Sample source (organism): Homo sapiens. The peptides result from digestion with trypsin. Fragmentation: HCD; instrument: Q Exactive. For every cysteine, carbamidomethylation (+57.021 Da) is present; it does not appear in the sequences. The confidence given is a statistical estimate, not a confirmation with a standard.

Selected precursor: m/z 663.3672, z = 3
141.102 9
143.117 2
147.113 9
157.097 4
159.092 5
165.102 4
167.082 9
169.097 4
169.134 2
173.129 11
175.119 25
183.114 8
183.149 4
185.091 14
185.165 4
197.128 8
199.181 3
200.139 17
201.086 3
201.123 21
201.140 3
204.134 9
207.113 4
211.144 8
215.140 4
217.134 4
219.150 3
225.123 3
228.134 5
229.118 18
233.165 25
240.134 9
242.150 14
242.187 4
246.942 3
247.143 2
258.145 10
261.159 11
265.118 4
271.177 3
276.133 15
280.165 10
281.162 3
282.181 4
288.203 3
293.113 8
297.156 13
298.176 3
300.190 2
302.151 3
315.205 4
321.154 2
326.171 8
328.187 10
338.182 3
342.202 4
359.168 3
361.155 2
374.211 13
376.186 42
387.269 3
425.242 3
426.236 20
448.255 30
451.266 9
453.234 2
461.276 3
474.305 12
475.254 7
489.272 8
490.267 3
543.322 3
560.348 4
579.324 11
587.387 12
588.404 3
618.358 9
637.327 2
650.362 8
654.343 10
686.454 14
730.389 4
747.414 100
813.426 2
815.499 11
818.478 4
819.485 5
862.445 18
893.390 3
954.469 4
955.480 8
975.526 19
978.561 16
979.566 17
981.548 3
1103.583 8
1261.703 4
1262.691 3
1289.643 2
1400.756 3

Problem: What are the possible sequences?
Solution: FLDLVPSLQLDPAQIYR
Estimated probability: 99%
Other contenders: none found

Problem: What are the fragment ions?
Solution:
y6 747.41
b3 376.19
y1 175.12
a2 233.17
internal-PSLQ 426.24
y8 975.53
y7 862.45
y6++ 374.21
internal-PAQ 297.16
y4 579.32
b2 261.16
internal-PSLQLD 654.34
internal-DLV 328.19
internal-PSL-H2O 280.17
y3 451.27
b4 489.27
y9 1103.58
internal-LDP 326.17
y5 650.36
y6-NH3 730.39
internal-LDL 342.20
y2 338.18
internal-PSL 298.18
a4 461.28
internal-DLVP 425.24
y12 1400.76
y2-NH3 321.15
Probable co-eluting peptide: FQLTDCQIYEVLSVIR (3+), giving b2 276.13, y2 288.20, y3 387.27, y4 474.31, b4 490.27, y5 587.39, y6 686.45, y7 815.50, y8 978.56